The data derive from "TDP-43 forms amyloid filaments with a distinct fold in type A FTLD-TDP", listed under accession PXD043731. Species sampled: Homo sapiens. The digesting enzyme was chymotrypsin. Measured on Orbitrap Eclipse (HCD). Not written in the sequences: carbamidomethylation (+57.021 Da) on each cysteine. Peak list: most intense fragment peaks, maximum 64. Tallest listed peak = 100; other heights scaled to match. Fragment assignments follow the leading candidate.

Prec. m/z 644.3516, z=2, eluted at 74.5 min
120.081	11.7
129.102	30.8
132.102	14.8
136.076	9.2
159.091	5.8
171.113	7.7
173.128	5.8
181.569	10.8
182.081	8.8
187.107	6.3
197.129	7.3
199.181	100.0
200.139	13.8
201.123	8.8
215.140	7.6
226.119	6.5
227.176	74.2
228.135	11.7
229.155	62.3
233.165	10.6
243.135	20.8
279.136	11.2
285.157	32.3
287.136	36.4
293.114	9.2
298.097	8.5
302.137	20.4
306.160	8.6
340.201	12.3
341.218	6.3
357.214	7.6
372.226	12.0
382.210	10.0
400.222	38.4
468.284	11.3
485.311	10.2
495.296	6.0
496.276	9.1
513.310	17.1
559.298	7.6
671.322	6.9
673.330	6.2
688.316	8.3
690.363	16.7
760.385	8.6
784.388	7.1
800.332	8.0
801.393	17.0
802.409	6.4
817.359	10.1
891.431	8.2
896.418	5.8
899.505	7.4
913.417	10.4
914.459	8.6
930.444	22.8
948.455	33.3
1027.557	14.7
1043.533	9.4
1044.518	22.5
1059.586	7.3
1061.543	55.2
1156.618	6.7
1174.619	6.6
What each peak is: 132.102 = y1 +L, 760.385 = y6, 891.431 = y7 +M, 948.455 = y8 +G, 1061.543 = y9 +L, 1174.619 = y10 +L, 227.176 = b2 +LL, 899.505 = b8, 1027.557 = b9 +Q, 1156.618 = b10 +E, 243.135 = y2-H2O, 930.444 = y8-H2O, 1043.533 = y9-H2O, 1044.518 = y9-NH3, 199.181 = a2
Best candidate: LLLGMKENQEL
Reliability: confident
Chemical formula: C56H98N14O18S | Precursor error: -1.4 ppm | Explained intensity: 40% | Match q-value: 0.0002 | Source protein: Peroxisomal sarcosine oxidase (PIPOX, Q9P0Z9) | Organism: Homo sapiens | Stretches of unproven order: K6-N8